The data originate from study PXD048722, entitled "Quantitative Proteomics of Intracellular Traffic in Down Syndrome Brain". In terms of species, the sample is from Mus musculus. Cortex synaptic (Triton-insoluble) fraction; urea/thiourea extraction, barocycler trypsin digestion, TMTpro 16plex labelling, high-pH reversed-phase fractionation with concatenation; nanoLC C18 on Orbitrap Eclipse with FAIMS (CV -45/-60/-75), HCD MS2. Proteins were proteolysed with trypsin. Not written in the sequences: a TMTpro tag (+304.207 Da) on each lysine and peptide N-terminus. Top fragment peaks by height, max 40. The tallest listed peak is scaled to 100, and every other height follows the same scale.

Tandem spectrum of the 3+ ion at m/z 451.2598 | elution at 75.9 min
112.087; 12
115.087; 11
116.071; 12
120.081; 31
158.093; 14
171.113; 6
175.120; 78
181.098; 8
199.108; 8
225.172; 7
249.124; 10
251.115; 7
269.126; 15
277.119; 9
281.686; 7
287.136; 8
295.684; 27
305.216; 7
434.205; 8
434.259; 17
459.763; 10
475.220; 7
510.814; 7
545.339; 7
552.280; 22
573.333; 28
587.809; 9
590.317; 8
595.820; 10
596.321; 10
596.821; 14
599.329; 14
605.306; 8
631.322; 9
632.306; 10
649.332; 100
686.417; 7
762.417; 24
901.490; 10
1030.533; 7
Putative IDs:
#1 ERIPTFER | 0.99
Modifications: only the fixed ones; Elemental formula: C54[13C]7H99N15[15N]2O17; Precursor mass error: -0.3 ppm; Intensity explained: 76%; Protein: V-type proton ATPase 116 kDa subunit a 1 (Atp6v0a1, Q9Z1G4); Position in protein: 185-192; Protein's organism: Mus musculus; Neutral mass: 1350.758 Da
Assignments: 649.332 -> y5, 175.120 -> y1, 120.081 -> immonium F, 573.333 -> b2-NH3, 295.684 -> b2²⁺, 762.417 -> y6, 552.280 -> y4, 434.259 -> b1, 158.093 -> y1-NH3, 112.087 -> immonium R-NH3, 459.763 -> y7²⁺, 632.306 -> y5-NH3, 901.490 -> y7-NH3, 249.124 -> internal TF, 631.322 -> y5-H2O, 277.119 -> internal FE, 434.205 -> y3-NH3, 181.098 -> internal PT-H2O, 199.108 -> internal PT, 287.136 -> y2-NH3, 305.216 -> cleaved tag, 686.417 -> b3-NH3, 475.220 -> internal PTFE, 171.113 -> internal PT-CO